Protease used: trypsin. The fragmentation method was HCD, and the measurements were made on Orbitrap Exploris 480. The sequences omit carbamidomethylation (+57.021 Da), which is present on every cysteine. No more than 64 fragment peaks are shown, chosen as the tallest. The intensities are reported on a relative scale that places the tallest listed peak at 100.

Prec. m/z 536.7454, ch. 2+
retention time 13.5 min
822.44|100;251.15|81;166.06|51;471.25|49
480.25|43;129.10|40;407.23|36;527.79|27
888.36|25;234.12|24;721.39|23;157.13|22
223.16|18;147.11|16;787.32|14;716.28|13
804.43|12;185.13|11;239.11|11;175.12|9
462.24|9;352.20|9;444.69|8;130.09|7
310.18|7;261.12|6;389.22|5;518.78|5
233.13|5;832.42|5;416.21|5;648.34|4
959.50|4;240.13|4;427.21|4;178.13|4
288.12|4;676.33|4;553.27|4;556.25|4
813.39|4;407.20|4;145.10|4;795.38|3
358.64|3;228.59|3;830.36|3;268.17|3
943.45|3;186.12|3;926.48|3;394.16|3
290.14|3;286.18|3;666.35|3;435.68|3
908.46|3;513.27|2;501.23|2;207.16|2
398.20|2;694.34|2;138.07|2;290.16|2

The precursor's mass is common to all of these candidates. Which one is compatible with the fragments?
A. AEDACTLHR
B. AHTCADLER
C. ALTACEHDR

Candidate C. Matches among the b and y ions: 2 for A, 2 for B and 13 for C.

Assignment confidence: 99%
Ion assignments:
157.13 → a(2)
175.12 → y(1)
185.13 → b(2)
268.17 → b(3)-H2O
286.18 → b(3)
290.14 → y(2)
358.64 → y(5)++
394.16 → y(6)++
427.21 → y(3)
435.68 → y(7)-H2O++
444.69 → y(7)++
501.23 → y(8)++
556.25 → y(4)
716.28 → y(5)
787.32 → y(6)
888.36 → y(7)